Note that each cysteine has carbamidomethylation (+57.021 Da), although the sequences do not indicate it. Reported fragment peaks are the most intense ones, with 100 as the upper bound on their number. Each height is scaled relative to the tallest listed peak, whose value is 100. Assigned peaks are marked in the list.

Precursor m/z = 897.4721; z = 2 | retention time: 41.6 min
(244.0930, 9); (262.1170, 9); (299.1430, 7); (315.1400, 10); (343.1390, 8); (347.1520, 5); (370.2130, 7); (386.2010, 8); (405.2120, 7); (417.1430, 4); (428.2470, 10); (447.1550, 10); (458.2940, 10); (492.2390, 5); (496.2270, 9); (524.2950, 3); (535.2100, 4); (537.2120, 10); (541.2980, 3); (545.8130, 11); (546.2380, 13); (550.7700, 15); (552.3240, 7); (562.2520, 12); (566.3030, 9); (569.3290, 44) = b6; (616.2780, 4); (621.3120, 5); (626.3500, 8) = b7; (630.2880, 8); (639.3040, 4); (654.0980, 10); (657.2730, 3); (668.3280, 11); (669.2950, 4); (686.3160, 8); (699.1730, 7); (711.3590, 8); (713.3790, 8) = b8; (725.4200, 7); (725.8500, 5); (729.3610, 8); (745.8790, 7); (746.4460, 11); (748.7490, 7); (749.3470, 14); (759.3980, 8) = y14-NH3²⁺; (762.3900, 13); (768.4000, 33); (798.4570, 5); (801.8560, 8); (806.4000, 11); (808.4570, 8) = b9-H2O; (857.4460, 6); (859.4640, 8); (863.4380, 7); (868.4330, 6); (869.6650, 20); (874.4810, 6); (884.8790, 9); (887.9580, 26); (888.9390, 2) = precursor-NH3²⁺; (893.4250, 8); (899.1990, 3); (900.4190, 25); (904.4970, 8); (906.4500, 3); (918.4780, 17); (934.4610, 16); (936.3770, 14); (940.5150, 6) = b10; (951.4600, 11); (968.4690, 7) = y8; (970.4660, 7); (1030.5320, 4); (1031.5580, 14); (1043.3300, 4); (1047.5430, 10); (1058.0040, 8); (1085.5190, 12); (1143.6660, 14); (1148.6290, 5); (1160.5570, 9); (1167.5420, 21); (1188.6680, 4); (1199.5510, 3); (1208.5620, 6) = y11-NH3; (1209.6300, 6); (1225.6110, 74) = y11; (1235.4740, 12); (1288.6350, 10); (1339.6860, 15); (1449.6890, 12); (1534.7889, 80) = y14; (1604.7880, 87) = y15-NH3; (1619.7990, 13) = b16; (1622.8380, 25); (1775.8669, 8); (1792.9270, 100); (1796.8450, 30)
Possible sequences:
  TASPVLGSLNSGMQIYR: more likely than not
  TASPVLGSLNSGMQLYR: less likely
I/L variants: identical fragment masses.
Likely interfering peptide: IQYQNVLPINSDFNK, 2+, precursor 896.97. Ions: b3 405.2120, b7 859.4640, y8 934.4610, y9 1047.5430

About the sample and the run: Species sampled: Flavobacterium johnsoniae. Enzyme: trypsin. Measured on timsTOF Pro.